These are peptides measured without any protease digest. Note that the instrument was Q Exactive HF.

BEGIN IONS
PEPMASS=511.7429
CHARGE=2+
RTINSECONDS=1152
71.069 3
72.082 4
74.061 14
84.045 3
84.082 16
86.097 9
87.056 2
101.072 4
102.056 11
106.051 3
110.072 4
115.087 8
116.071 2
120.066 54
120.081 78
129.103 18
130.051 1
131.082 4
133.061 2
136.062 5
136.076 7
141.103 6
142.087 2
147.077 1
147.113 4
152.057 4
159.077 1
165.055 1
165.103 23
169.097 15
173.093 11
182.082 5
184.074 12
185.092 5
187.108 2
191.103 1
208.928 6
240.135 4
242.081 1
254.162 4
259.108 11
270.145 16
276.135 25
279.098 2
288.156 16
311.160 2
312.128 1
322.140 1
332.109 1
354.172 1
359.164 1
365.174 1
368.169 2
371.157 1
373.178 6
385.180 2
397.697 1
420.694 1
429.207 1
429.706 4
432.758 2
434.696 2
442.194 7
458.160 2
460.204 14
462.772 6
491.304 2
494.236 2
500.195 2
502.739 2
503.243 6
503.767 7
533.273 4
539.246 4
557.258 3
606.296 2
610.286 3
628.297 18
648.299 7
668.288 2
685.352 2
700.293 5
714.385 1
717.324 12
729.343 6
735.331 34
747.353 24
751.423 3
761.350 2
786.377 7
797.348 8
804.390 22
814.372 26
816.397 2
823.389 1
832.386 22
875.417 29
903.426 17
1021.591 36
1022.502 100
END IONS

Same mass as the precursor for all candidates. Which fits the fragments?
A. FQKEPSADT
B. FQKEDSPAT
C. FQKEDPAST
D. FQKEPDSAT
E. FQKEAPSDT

FQKEDSPAT, labeled B.

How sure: 99%
Annotated peaks: 120.066 (y1), 191.103 (y2), 288.156 (y3), 747.353 (y7), 875.417 (y8), 276.135 (b2), 533.273 (b4), 648.299 (b5), 735.331 (b6), 368.169 (b6++), 832.386 (b7), 903.426 (b8), 102.056 (y1-H2O), 173.093 (y2-H2O), 270.145 (y3-H2O), 729.343 (y7-H2O), 365.174 (y7-H2O++), 429.207 (y8-H2O++), 259.108 (b2-NH3), 717.324 (b6-H2O), 359.164 (b6-H2O++), 814.372 (b7-H2O), 804.390 (a7), 502.739 (precursor-H2O++), 141.103 (int. PA-CO), 169.097 (int. PA), 185.092 (int. SP), 332.109 (int. EDS), 371.157 (int. DSPA), 460.204 (int. KEDS), 74.061 (imm T), 84.045 (imm E-H2O), 84.082 (imm K-NH3), 101.072 (imm Q), 120.081 (imm F)